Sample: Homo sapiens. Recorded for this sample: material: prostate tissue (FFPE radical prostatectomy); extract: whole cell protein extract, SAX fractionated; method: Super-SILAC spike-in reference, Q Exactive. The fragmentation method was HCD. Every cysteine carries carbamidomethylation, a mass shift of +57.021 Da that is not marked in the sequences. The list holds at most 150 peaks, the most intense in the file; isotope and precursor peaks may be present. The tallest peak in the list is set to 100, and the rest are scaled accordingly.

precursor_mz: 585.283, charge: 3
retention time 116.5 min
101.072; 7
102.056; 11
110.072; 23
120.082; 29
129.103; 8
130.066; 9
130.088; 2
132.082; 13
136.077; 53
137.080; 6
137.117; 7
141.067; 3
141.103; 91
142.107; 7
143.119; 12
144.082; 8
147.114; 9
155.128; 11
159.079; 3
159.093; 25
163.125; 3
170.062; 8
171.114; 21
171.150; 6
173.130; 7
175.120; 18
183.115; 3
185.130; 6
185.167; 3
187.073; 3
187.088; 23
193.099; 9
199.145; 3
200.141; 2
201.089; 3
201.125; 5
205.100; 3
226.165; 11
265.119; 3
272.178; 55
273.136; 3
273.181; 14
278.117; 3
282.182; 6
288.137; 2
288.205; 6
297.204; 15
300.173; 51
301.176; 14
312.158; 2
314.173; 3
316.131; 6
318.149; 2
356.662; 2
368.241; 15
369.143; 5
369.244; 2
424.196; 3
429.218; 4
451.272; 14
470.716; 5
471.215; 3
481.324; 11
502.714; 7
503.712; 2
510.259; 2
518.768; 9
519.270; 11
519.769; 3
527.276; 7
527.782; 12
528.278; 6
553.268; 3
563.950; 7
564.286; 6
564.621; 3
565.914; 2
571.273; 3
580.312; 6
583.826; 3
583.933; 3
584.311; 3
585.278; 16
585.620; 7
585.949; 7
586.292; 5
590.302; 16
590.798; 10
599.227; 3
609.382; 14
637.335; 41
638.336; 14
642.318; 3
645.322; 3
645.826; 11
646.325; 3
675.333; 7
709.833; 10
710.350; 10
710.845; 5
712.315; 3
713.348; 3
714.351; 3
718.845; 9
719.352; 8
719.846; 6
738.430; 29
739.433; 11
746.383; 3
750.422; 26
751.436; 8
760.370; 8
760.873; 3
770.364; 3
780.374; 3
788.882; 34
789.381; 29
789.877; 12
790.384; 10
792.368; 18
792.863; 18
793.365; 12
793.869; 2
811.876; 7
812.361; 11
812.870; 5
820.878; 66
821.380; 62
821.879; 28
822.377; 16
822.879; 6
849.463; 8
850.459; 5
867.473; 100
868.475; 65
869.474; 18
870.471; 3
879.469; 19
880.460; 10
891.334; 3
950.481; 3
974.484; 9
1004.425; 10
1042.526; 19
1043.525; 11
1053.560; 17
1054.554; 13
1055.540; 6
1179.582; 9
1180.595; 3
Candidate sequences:
- LGM(ox)EQHYELGEYIR (99%)
Elemental formula: C77H116N20O25S
Explained intensity: 42%
Backbone bonds with an ion: 12 of 13
Protein match: Prostatic acid phosphatase (ACP3, P15309)
Measured neutral mass: 1752.827 Da
Ions assigned: [(101.072, "imm Q"), (102.056, "imm E"), (110.072, "imm H"), (136.077, "imm Y"), (137.080, "imm Y isotope"), (143.119, "a2"), (171.114, "b2"), (175.120, "y1"), (288.205, "y2"), (318.149, "b3"), (356.662, "b6++"), (451.272, "y3"), (502.714, "b8++"), (563.950, "precursor-CH4SO+++"), (564.286, "precursor-CH4SO+++ isotope"), (564.621, "precursor-CH4SO+++ 2nd isotope"), (580.312, "y4"), (590.302, "y9++"), (590.798, "y9++ isotope"), (637.335, "y5"), (638.336, "y5 isotope"), (645.322, "y10-H2O++"), (709.833, "y11-H2O++"), (712.315, "b6"), (718.845, "y11++"), (719.352, "y11++ isotope"), (750.422, "y6"), (760.370, "y12-CH4SO++"), (760.873, "y12-CH4SO++ isotope"), (788.882, "y13-CH4SO++"), (789.381, "y13-CH4SO++ isotope"), (789.877, "y13-CH4SO++ 2nd isotope"), (790.384, "y13-CH4SO++ 3rd isotope"), (792.368, "y12++"), (792.863, "y12++ isotope"), (793.365, "y12++ 2nd isotope"), (793.869, "y12++ 3rd isotope"), (811.876, "y13-H2O++"), (812.361, "y13-NH3++"), (812.870, "y13-NH3++ isotope"), (820.878, "y13++"), (821.380, "y13++ isotope"), (821.879, "y13++ 2nd isotope"), (822.377, "y13++ 3rd isotope"), (879.469, "y7"), (1004.425, "b8"), (1042.526, "y8"), (1043.525, "y8 isotope"), (1179.582, "y9"), (1180.595, "y9 isotope")]